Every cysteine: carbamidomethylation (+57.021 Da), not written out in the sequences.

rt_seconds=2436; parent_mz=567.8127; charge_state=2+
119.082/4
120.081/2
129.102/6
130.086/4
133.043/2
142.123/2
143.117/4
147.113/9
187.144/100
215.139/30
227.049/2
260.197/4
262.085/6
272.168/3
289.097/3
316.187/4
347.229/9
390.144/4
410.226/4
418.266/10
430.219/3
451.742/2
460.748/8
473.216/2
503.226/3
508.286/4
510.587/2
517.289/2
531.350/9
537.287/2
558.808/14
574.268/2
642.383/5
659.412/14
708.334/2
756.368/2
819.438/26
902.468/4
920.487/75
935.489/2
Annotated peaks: y_1 +K (147.11) | y_2 +L (260.20) | y_3 +S (347.23) | y_4 +A (418.27) | y_5 +L (531.35) | y_6 +Q (659.41) | y_7 +C (819.44) | y_7^2 (410.23) | y_8 +T (920.49) | y_8^2 (460.75) | y_9^2 +L (517.29) | b_2 +TL (215.14) | b_3 +T (316.19) | y_1-H2O (129.10) | y_1-NH3 (130.09) | y_6-NH3 (642.38) | y_8-H2O^2 (451.74) | y_9-H2O^2 (508.29) | a_2 (187.14) | prec-H2O^2 (558.81) | int TC (262.09) | int CQ (289.10) | int TCQ (390.14) | int CQLA (473.22) | int LTCQ (503.23) | imm(C(cam)) (133.04)
Top hit: TLTCQLASLK (almost certain, 99%)
Chemical formula: C48H87N13O16S | Matched intensity: 91% | Bonds covered: 9 of 9 | Measured neutral mass: 1133.611 Da | Order not shown by the fragments: none

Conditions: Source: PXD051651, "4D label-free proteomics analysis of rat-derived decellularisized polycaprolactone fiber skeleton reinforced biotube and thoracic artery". Sample organism: Rattus norvegicus. Conditions of this sample: material: decellularized polycaprolactone fiber reinforced biotube. Peptides were produced with trypsin as the protease. MS instrument: Orbitrap Fusion | fragmentation: HCD.